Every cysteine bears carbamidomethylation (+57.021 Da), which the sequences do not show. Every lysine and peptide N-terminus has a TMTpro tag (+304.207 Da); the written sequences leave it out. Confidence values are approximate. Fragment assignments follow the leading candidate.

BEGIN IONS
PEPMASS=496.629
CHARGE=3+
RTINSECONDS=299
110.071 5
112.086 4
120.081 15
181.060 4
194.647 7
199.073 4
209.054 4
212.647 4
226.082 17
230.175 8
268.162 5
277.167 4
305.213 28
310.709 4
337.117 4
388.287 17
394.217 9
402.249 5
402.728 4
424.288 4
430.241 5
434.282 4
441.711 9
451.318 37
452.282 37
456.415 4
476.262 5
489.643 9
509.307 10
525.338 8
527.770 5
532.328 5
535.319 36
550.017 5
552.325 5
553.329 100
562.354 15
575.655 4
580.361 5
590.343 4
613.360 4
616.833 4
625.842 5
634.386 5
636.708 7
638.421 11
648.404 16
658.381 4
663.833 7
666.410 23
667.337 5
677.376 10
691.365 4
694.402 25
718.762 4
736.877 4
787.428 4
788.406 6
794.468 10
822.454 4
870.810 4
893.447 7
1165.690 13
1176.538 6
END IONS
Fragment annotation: 451.32 [y1] | 580.36 [y2] | 694.40 [y3] | 822.45 [y4] | 452.28 [b1] | 553.33 [b2] | 666.41 [b3] | 794.47 [b4] | 562.35 [y2-H2O] | 677.38 [y3-NH3] | 402.73 [y4-H2O²⁺] | 535.32 [b2-H2O] | 648.40 [b3-H2O] | 424.29 [a1] | 525.34 [a2] | 638.42 [a3] | 120.08 [immonium F] | 305.21 [whole tag]
Peptide call: FTIQNEK
Estimated probability: 0.99
Mods: only the fixed ones
Calculated mass: 1486.8641 Da
Intensity explained: 59%
Protein match: Phospholipid scramblase 1 (PLSCR1, O15162)
Location: 217-223
Organism: Homo sapiens

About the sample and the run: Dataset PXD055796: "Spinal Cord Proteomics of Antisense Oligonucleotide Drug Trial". Derived from Homo sapiens. Experimental condition: run type: fraction series; material: spinal cord tissue; extract: high-pH reversed-phase peptide fraction; fraction: 06. Enzyme: trypsin. Precursors were fragmented using HCD; instrument: Orbitrap Astral.